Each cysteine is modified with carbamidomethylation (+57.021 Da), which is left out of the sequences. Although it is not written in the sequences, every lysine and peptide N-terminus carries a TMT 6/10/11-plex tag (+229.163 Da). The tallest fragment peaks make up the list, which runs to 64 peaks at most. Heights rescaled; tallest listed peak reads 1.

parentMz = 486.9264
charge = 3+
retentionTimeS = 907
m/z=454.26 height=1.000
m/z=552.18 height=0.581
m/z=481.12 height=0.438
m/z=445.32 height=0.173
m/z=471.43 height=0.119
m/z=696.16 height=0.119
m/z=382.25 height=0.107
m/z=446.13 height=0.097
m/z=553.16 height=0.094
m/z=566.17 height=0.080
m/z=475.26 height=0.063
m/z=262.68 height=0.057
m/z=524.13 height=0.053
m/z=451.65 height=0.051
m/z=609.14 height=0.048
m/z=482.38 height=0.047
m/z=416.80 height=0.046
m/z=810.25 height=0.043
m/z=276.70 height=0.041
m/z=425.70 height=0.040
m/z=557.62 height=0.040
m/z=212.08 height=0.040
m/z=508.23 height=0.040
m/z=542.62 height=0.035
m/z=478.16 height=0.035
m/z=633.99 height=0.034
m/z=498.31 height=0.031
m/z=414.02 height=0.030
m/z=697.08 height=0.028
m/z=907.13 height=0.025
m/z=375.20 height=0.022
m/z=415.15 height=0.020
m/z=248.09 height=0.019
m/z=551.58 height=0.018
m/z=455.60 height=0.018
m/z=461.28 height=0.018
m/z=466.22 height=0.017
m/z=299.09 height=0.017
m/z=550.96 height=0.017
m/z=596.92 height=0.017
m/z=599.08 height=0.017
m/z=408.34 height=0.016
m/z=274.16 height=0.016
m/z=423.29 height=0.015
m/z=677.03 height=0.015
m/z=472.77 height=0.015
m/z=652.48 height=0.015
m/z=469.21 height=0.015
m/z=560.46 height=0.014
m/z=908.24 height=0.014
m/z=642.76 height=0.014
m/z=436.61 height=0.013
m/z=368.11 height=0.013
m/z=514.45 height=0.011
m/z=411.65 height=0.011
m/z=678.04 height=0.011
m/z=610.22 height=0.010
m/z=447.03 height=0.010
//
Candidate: QGHPNSYALSR (confidence 99%)
Modifications: only the fixed ones; Molecular formula: C60[13C]4H100N19[15N]O19; Theoretical neutral mass: 1457.7578 Da; Error: -0.3 ppm; Backbone bonds with an ion: 6 of 10; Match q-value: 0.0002; Protein match: Solute carrier family 35 member E1 (Slc35e1, Q8CD26); Organism: Mus musculus; Observed mass: 1457.757 Da; Residues whose order the peaks leave open: Q1-H3, L9-R11
Fragment matches: y3 +LSR at 375.20, y4 +A at 446.13, y5 +Y at 609.14, y6 +S at 696.16, y7 +N at 810.25, y8++ +P at 454.26, b3 +QGH at 552.18, b3++ at 276.70, b5++ +PN at 382.25, b6++ +S at 425.70, y8-H2O++ at 445.32, a3 at 524.13, precursor-H2O+++ at 481.12, y4 M+1 at 447.03, b3 M+1 at 553.16, y5 M+1 at 610.22, y6 M+1 at 697.08

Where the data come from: The sample analysed here came from Mus musculus. Proteins were cut into peptides with trypsin. Acquired with CID fragmentation. Fragments were measured at unit resolution, so match them within 0.5 m/z.